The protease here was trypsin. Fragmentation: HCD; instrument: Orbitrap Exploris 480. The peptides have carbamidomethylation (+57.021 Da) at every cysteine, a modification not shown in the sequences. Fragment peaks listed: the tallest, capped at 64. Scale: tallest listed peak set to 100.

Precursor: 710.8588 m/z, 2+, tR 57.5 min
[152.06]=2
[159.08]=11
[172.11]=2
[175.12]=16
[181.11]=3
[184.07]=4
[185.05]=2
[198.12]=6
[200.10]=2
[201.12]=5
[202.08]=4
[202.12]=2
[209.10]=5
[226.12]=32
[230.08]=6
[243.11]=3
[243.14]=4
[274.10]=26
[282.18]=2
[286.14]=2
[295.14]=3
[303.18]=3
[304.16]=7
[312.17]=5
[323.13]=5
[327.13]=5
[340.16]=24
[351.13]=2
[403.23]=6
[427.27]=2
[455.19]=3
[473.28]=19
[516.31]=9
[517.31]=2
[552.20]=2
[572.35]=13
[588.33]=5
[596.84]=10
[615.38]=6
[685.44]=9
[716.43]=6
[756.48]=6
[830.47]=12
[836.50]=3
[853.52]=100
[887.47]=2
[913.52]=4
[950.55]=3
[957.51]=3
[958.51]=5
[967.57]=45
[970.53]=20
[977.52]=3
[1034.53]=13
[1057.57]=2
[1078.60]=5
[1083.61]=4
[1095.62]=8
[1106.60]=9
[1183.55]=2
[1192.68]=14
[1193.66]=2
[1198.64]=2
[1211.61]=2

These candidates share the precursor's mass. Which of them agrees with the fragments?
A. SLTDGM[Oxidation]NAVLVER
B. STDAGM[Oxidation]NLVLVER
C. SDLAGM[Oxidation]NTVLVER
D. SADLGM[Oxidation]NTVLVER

D

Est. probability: 99%
Fragment ions: {"274.10": "b3", "970.53": "y9-CH4SO", "175.12": "y1", "1034.53": "y9", "830.47": "y7", "159.08": "b2", "516.31": "y4", "304.16": "y2", "615.38": "y5", "716.43": "y6", "403.23": "y3", "1083.61": "y10-CH4SO", "977.52": "y8", "1198.64": "y11-CH4SO"}
Apparently also in the isolation window: NDPQNPALVGLQR, 2+, precursor 711.38. Ions: b2 230.08, y2 303.18, b3 327.13, b4 455.19, y4 473.28, y5 572.35, y6 685.44, y7 756.48, y8 853.52, y9 967.57, y10 1095.62, y11 1192.68